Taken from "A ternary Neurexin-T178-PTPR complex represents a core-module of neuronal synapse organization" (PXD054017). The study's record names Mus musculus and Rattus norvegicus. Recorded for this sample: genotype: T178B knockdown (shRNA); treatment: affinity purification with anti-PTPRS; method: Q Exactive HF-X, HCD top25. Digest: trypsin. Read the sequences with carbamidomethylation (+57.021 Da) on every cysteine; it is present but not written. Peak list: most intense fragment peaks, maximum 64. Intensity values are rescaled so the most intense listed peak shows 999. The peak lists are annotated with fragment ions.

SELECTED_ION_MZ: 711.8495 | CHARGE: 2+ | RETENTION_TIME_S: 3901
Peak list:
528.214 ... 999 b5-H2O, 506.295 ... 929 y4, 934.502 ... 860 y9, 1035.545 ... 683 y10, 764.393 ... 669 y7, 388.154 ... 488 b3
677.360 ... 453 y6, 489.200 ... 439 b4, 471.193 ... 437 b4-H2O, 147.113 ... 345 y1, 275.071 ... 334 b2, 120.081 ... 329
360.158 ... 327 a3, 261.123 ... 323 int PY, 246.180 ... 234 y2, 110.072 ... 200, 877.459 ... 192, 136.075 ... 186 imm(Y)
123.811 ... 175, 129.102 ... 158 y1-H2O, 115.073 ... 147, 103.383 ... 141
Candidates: {"(+27.99)-MDITGLSGNPYVK": "90%"}
Formula: C62H99N15O21S
Theoretical neutral mass: 1421.6861 Da
Precursor mass error: -1.1 ppm
Share of listed intensity explained: 87%
Bonds covered: 8 of 12
Order not fixed by the main ion series: M1-D2, G5-L6, G8-N9, P10-Y11